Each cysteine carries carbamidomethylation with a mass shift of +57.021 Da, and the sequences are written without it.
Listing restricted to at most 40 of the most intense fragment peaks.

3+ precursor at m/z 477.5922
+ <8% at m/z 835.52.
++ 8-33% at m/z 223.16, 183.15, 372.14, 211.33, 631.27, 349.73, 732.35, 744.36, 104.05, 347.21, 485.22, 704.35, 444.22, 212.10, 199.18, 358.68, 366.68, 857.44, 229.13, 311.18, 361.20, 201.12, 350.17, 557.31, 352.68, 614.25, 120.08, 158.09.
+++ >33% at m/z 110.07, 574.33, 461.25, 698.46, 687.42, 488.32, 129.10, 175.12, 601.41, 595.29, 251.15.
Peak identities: 175.12 y1 +R, 347.21 y3 +TA, 461.25 y4 +N, 574.33 y5 +I, 687.42 y6 +L, 631.27 b5, 744.36 b6 +I, 857.44 b7 +L, 158.09 y1-NH3, 229.13 y2-NH3, 444.22 y4-NH3, 557.31 y5-NH3, 614.25 b5-NH3, 372.14 internal PNC, 485.22 internal PNCI, 104.05 imm. M
Putative peptide: MKPNCILINTAR, 98%
Mods: only the fixed ones | Chemical formula: C60H107N19O17S2 | Calculated mass: 1429.7534 Da | Mass error: +1.0 ppm | Share of listed intensity explained: 43% | Backbone bonds with an ion: 6 of 11 | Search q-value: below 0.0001 | Precursor neutral mass: 1429.755 Da
Likely interfering peptide: HLQTDHPLSIIR (3+, m/z 477.27): 251.15 b2, 488.32 y4, 595.29 b5, 601.41 y5, 698.46 y6, 732.35 b6, 835.52 y7

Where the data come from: Organism(s): Drosophila melanogaster. Cleavage enzyme: trypsin. Which fragmentation method? HCD.